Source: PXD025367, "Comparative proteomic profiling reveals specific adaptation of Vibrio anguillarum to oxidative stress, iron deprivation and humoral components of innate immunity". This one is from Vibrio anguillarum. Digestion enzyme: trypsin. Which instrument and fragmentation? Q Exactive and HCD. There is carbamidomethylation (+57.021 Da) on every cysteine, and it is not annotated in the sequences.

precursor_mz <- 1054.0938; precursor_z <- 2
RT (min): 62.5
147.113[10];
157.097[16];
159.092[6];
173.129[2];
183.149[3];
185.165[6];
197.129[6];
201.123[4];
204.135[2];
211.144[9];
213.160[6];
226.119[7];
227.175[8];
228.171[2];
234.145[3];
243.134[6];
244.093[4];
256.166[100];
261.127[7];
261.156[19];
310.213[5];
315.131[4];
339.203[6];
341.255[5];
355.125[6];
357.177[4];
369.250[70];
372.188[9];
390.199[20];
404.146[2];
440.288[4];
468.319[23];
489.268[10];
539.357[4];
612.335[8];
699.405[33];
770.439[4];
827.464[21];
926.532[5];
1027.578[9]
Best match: (carb)-VLLVANGEQITVGAPLVEGGK (confidence 90%)
Mods: carbamylation on the N-terminus; Chemical formula: C93H159N25O30; Mass error: +2.2 ppm; Share of listed intensity explained: 89%; Bonds covered: 14 of 20; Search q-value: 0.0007; Protein match: Large ribosomal subunit protein bL21 (rplU, A0A191W197); Protein positions: 38-58; Taxon: Vibrio anguillarum; Neutral mass: 2106.173 Da
Peak labels: b2 = 256.166 | b3 = 369.250 | y7 = 699.405 | b4 = 468.319 | y9 = 827.464 | y4 = 390.199 | y3 = 261.156 | VG internal = 157.097 | y1 = 147.113 | y5 = 489.268 | PL internal = 211.144 | y11 = 1027.578 | y4-H2O = 372.188 | LL internal = 227.175 | GAP internal = 226.119 | LV internal = 213.160 | LV-CO internal = 185.165 | GAPL internal = 339.203 | y10 = 926.532 | PLV internal = 310.213 | a3 = 341.255 | y8 = 770.439 | EGG internal = 244.093 | TV internal = 201.123 | GEQ internal = 315.131 | b5 = 539.357 | PL-CO internal = 183.149 | a2 = 228.171 | TV-CO internal = 173.129 | y2 = 204.135